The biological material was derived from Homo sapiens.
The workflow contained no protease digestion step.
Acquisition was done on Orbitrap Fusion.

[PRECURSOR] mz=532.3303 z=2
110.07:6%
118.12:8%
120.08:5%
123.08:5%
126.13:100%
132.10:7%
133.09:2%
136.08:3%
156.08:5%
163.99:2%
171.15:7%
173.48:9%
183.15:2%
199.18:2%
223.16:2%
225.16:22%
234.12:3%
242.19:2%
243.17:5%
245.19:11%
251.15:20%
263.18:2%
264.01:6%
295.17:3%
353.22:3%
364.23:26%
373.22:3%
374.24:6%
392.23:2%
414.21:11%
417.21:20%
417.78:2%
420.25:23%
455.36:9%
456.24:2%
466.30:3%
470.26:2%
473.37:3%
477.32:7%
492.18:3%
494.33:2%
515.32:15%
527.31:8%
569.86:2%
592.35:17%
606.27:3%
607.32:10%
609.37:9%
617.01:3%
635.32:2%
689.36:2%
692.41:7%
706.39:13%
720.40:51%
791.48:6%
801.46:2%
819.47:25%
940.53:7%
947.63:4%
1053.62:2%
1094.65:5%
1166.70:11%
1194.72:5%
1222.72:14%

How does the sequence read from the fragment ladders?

A neutral mass of 1062.646 Da follows from the precursor at m/z 532.3303 with charge 2+.

b ions: N-terminus first, starting mass one proton (1.007):
b2 251.15: +250.14 = tentatively H + L/I, order unknown
b3 364.23: +113.08 = L/I
b4 477.32: +113.09 = L/I
b5 592.35: +115.03 = D
b6 720.40: +128.05 = Q
b7 819.47: +99.07 = V
From the last b ion to the whole peptide (MH+, less water): 226.17 = tentatively L/I + L/I

These singly charged ions give only part of the sequence: {250.14}LLDQV{226.17}. L stands for leucine or isoleucine, which have the same mass.

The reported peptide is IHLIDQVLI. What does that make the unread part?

IH accounts for the 250.14 gap (calc. 250.143).
LI accounts for the 226.17 gap (calc. 226.168).
Calculated mass 1062.644 Da; observed 1062.646 Da.

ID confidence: confident, 99%
Peaks accounted for:
- b6, 720.40
- b3, 364.23
- b7, 819.47
- b2, 251.15
- b5, 592.35
- y2, 245.19
- y1, 132.10
- a6, 692.41
- b4, 477.32
- imm(H), 110.07
- a7, 791.48
- a2, 223.16
- LIDQ internal, 470.26
- IDQV internal, 456.24
- b7-H2O, 801.46